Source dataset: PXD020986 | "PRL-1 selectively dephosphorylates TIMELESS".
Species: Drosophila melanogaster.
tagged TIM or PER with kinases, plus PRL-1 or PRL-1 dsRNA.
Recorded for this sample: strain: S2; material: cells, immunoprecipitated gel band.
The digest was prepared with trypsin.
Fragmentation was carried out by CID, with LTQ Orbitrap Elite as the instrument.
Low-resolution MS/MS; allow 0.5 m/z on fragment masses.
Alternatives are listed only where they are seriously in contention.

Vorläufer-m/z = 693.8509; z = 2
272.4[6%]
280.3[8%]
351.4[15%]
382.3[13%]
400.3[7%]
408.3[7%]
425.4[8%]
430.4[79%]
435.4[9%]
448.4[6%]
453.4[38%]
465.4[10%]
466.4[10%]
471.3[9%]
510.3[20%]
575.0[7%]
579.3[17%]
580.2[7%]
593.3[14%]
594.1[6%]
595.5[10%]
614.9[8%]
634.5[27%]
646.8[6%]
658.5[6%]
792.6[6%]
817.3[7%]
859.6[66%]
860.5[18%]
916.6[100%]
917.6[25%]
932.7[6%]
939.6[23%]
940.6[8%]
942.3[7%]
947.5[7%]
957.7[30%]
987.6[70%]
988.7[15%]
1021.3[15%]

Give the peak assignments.
* 382.3 = b5-H2O
* 400.3 = b5
* 430.4 = y4
* 453.4 = b6-H2O
* 471.3 = b6
* 614.9 = y13++
* 634.5 = y6
* 792.6 = b10-H2O
* 859.6 = y8
* 860.5 = y8 isotope
* 916.6 = y9
* 917.6 = y9 isotope
* 939.6 = b11-H2O
* 957.7 = b11
* 987.6 = y10
* 988.7 = y10 isotope

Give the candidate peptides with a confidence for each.
GTAGLAGPQGFPGEK
Estimated probability: 0.99
Runners-up: n/a

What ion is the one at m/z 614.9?
mz=614.9; ion=y13++; description=the last 13 residues (AGLAGPQGFPGEK), charge 2+

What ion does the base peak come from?
The peak at m/z 916.6 belongs to y9, i.e. the last 9 residues (GPQGFPGEK), charge 1+.

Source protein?
Collagen alpha-1(IV) chain (Col4a1, P08120), residues 221 to 235 (not unique: other genes encoding it, 1).

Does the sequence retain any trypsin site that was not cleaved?
No, none.